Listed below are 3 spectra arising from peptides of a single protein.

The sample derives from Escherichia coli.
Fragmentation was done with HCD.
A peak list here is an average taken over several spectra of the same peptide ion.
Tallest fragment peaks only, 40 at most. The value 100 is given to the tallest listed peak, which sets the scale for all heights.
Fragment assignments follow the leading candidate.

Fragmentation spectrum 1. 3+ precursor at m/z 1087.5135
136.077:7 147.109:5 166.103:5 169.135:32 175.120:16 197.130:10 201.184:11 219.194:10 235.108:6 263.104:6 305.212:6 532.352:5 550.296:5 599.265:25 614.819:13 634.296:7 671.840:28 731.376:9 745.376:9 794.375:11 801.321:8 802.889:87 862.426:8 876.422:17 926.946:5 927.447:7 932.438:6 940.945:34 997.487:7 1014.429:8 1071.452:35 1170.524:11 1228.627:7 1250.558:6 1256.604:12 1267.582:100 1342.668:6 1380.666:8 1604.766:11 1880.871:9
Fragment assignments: 1267.582 -> y12, 802.889 -> b11++, 1071.452 -> y10, 940.945 -> b13++, 169.135 -> int PV-CO, 671.840 -> b9++, 599.265 -> y4, 876.422 -> b12++, 175.120 -> y1, 614.819 -> b8++, 1604.766 -> b11, 1170.524 -> y11, 794.375 -> b11-NH3++, 197.130 -> int PV, 1880.871 -> b13, 745.376 -> b10++, 1014.429 -> y9, 801.321 -> y6, 1380.666 -> y13, 1228.627 -> b8, 634.296 -> y12++, 136.077 -> imm Y, 997.487 -> b14++, 1342.668 -> b9, 932.438 -> b13-NH3++, 263.104 -> int FD, 235.108 -> int FD-CO, 1250.558 -> y12-NH3, 305.212 -> whole tag, 532.352 -> b2, 550.296 -> b7++
Best match: [+304.2054]-ARPYSGYENFDFEIPVGGGVSDC[+57.0215]YTR (prob. 0.99)

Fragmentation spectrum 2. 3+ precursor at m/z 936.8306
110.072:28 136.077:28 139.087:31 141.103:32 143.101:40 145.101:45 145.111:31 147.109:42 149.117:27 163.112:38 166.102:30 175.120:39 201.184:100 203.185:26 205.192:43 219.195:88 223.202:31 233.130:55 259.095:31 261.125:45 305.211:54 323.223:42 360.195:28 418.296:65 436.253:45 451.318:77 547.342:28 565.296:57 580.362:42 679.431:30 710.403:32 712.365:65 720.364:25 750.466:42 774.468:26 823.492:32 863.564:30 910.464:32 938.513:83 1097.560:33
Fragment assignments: 451.318 -> y1, 418.296 -> b1, 305.211 -> whole tag, 580.362 -> y2, 750.466 -> y4, 1097.560 -> b7, 823.492 -> b4, 710.403 -> b3, 679.431 -> y3, 547.342 -> b2, 136.077 -> imm Y, 360.195 -> int PYV
Best match: [+304.2054]-IEYLGGC[+57.0215]VNEM[+15.9949]PYVLAVEK[+304.2054] (prob. 0.99)

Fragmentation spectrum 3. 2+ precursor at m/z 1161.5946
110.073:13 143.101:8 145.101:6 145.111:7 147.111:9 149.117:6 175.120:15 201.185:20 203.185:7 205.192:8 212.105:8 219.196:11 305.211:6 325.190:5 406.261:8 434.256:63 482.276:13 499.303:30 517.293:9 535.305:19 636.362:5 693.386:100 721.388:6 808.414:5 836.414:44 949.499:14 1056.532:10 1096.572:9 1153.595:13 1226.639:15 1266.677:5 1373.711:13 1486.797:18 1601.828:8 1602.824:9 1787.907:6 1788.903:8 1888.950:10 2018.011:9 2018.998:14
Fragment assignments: 693.386 -> y6, 434.256 -> b1, 836.414 -> b4, 499.303 -> y4, 535.305 -> b2, 1486.797 -> y13, 1226.639 -> y11, 175.120 -> y1, 949.499 -> b5, 482.276 -> y4-NH3, 1153.595 -> b7, 1373.711 -> y12, 110.073 -> imm H, 1056.532 -> y9, 1888.950 -> y16, 1602.824 -> y14 isotope, 1096.572 -> b6, 517.293 -> b2-H2O, 406.261 -> a1, 1788.903 -> y15 isotope, 212.105 -> int PN, 1601.828 -> y14, 721.388 -> b3, 1787.907 -> y15, 305.211 -> whole tag, 808.414 -> y7, 1266.677 -> b8, 325.190 -> int PNL, 636.362 -> y5
Best match: [+304.2054]-ETWDLFGITFDGHPNLR (prob. 0.99)

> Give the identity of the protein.
NADH-quinone oxidoreductase subunit C/D (nuoC, P33599).

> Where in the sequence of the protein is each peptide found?
ETWDLFGITFDGHPNLR (136-152), IEYLGGCVNEMPYVLAVEK (271-289), ARPYSGYENFDFEIPVGGGVSDCYTR (437-462).

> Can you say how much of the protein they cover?
They cover 62 of 596 residues (10%).